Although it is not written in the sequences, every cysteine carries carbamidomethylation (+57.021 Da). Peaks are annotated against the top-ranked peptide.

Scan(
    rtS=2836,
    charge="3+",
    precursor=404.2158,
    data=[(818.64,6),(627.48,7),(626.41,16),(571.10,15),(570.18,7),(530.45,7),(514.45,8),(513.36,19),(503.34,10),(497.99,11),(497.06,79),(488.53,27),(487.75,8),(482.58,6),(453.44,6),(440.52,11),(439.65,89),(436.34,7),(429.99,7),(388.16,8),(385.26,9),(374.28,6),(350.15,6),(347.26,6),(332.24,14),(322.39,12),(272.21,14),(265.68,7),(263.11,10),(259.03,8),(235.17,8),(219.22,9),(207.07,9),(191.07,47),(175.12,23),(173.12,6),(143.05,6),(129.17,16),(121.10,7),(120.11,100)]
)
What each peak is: 175.12 -> y1 +R; 530.45 -> y5; 265.68 -> y5++; 322.39 -> y6++ +I; 439.65 -> y8++ +SF; 497.06 -> y9++ +D; 570.18 -> y10++ +F; 219.22 -> b2 +AF; 385.26 -> y3-NH3; 626.41 -> y6-NH3; 487.75 -> y9-H2O++; 332.24 -> b6-H2O++; 191.07 -> a2; 120.11 -> Imm-F; 627.48 -> y6-NH3 iso1
Suggested sequence: AFDSFIGAARR [very high, 99%]
Monoisotopic mass: 1209.6255 Da
Bonds covered: 6 of 10
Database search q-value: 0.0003

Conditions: In terms of species, the sample is from Methylorubrum extorquens PA1. Recorded for this sample: strain: PA1; material: bacterial cells. The sample was digested using trypsin. Run on Orbitrap Fusion, fragmented with HCD. Fragment masses are of low resolution, good to about 0.5 m/z.